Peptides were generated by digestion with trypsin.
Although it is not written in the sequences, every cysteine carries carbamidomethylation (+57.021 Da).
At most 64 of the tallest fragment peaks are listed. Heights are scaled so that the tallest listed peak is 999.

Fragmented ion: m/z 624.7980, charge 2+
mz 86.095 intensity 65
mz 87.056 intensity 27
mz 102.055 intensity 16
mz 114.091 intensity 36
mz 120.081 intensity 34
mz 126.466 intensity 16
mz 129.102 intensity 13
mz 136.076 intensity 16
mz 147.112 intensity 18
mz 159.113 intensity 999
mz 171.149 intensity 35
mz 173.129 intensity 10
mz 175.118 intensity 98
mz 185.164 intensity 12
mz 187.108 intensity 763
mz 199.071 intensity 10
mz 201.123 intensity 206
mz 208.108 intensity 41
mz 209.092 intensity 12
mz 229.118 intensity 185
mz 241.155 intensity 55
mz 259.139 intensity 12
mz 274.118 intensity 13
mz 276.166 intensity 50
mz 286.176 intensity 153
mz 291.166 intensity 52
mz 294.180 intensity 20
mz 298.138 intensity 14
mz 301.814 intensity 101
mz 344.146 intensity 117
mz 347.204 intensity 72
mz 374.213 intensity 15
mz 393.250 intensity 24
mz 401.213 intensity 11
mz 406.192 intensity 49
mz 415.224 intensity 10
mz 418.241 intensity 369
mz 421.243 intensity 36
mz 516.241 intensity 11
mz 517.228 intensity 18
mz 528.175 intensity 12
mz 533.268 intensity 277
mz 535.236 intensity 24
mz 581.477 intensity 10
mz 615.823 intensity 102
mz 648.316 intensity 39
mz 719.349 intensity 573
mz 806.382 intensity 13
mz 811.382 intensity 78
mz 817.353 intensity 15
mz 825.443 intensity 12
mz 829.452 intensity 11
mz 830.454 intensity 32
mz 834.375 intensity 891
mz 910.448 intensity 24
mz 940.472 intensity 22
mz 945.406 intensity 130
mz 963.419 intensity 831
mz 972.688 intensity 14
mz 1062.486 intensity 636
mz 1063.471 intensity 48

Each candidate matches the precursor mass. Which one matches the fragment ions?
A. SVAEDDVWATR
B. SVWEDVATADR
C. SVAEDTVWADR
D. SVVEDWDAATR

Answer: D
Matching the b and y ions to the spectrum gives 5 for A, 4 for B, 3 for C and 12 for D.

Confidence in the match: 99%
Labelled peaks:
mz,ion
102.06,E immonium
159.11,a2
175.12,y1
187.11,b2
201.12,internal-VE-CO
229.12,internal-VE
259.14,y2-NH3
276.17,y2
286.18,b3
344.15,internal-VED
347.20,y3
401.21,y4-NH3
415.22,b4
418.24,y4
516.24,y5-NH3
533.27,y5
719.35,y6
817.35,y7-NH3
834.38,y7
945.41,y8-H2O
963.42,y8
1062.49,y9